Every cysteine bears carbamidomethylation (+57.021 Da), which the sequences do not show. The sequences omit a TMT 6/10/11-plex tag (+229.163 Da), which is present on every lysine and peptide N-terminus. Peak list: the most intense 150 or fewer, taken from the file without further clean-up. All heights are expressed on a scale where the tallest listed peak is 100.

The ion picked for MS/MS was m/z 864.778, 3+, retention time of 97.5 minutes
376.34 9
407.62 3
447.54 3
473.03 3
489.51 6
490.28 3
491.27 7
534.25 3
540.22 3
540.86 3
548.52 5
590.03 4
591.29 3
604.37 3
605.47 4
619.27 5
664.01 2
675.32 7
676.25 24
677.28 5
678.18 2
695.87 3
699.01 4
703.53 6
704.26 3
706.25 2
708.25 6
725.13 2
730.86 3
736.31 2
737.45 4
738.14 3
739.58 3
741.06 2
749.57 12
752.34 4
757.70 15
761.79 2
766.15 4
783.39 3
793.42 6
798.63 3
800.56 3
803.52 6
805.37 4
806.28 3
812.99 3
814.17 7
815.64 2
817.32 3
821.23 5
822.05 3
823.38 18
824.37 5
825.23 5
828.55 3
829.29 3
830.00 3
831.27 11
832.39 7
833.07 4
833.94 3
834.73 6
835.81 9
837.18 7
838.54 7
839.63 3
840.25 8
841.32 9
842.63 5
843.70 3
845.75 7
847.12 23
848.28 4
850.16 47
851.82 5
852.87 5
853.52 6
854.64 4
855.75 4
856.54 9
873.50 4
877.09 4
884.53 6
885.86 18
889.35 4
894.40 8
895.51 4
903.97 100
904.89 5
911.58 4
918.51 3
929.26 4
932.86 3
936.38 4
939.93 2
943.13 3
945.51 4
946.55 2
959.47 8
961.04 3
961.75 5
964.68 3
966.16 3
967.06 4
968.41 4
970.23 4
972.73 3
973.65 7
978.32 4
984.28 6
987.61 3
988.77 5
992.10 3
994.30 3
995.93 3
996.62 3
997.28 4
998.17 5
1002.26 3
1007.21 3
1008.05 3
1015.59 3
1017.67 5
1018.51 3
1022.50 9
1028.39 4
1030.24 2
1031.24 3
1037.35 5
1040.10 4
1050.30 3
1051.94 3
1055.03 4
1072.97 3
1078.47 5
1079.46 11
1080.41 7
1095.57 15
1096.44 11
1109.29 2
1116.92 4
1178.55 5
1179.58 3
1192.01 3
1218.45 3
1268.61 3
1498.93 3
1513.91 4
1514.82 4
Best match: M(ox)NLASSFVN(deam)GFVNAAFGQDK, 95%
Bond coverage: 9 of 19 | Protein match: 26S proteasome non-ATPase regulatory subunit 2 (Psmd2, Q8VDM4) | Location: 370-389 | Protein's organism: Mus musculus | Observed mass: 2591.312 Da
Peaks accounted for:
376.34: y1
619.27: y3
675.32: b4
676.25: y4
677.28: y4 M+1
749.57: y12++
757.70: b12++
823.38: y5
824.37: y5 M+1
831.27: b6-H2O
841.32: b14-H2O++ or b14-NH3++
850.16: b14++
885.86: b15++
894.40: y6
895.51: y6 M+1
959.47: y16++
1079.46: y8
1080.41: y8 M+1
1095.57: b8
1096.44: b8 M+1
1178.55: y9
1179.58: y9 M+1

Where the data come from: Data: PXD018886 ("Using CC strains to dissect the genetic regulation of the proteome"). The sample analysed here came from Mus musculus. Liver proteomes from male and female mice of 58 Collaborative Cross inbred strains were profiled to study genetic and sex regulation of protein abundance and map protein QTLs. Samples were multiplexed in twelve TMT11plex sets with a pooled reference channel, each fractionated before LC-MS/MS. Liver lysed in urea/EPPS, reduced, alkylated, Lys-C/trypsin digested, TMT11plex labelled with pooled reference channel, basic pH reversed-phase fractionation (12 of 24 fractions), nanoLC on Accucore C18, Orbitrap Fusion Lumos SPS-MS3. Recorded for this sample: material: liver; strain: Collaborative Cross inbred strains (mixed); mixed: 10 Collaborative Cross mice of both sexes plus pooled reference channel. The sample was digested using trypsin. How were the spectra acquired? On Orbitrap Fusion Lumos, using CID. Fragment tolerance: 0.5 m/z.